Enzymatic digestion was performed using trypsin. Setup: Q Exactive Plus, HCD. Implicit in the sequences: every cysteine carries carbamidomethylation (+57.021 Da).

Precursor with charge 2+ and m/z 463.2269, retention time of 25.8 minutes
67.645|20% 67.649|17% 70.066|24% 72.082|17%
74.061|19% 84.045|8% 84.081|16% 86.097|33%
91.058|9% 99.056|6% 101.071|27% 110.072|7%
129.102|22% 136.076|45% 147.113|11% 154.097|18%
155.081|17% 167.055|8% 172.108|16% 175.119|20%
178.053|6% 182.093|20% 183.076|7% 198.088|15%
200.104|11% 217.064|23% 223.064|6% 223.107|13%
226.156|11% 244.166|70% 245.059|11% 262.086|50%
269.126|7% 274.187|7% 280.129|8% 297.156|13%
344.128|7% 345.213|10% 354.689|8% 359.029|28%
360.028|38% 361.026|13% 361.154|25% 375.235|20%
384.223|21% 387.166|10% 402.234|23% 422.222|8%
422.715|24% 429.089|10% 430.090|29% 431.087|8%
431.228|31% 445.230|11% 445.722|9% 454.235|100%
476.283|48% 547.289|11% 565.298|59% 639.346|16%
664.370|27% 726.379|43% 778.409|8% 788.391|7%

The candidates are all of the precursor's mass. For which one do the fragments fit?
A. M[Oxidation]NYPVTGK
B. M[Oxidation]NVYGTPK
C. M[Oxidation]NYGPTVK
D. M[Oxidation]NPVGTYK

It's B: M[Oxidation]NVYGTPK. Match counts for b and y ions: 4 for A, 9 for B, 4 for C and 4 for D.

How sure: 99%
Identified fragments: 70.066 (P immonium) | 72.082 (V immonium) | 74.061 (T immonium) | 84.081 (K-NH3 immonium) | 129.102 (y1-H2O+) | 136.076 (Y immonium) | 147.113 (y1+) | 198.088 (b2-CH4SO+) | 226.156 (y2-H2O+) | 244.166 (y2+) | 245.059 (b2-NH3+) | 262.086 (b2+) | 297.156 (b3-CH4SO+) | 344.128 (b3-NH3+) | 345.213 (y3+) | 361.154 (b3+) | 384.223 (y4-H2O+) | 402.234 (y4+) | 431.228 (precursor-CH4SO++) | 547.289 (y5-H2O+) | 565.298 (y5+) | 664.370 (y6+) | 778.409 (y7+)